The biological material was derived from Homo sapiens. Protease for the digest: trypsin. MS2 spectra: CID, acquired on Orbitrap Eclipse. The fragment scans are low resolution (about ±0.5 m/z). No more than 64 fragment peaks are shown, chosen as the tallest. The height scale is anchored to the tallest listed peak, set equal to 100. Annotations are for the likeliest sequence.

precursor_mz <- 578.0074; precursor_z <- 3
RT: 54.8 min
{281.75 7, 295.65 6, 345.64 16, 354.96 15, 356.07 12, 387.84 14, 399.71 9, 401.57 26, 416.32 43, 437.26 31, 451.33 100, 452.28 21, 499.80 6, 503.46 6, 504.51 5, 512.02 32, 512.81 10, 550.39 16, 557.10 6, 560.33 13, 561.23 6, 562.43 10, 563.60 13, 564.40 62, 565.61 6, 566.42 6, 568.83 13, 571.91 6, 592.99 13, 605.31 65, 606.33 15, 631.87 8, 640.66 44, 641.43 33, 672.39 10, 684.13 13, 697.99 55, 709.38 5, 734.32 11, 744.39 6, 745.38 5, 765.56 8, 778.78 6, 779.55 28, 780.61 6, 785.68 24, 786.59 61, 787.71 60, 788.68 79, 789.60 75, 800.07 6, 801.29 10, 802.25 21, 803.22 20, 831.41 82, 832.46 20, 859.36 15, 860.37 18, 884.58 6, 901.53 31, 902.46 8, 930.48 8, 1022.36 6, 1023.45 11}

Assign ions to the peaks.
295.65 (b2^2); 345.64 (b3^2); 416.32 (y7^2); 451.33 (y3); 452.28 (y3+i); 499.80 (b6^2); 562.43 (a2); 564.40 (b7^2); 592.99 (b8^2); 605.31 (y5); 606.33 (y5+i); 672.39 (b3-17); 697.99 (b10^2); 734.32 (y6); 779.55 (b11^2); 831.41 (y7); 832.46 (y7+i); 884.58 (b5-17); 901.53 (b5); 902.46 (b5+i); 930.48 (y8)

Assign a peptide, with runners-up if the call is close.
1. [+304.2071]-REVLVPEGPLYR, probability 99%

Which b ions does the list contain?
b2, b3, b5, b6, b7, b8, b10 and b11.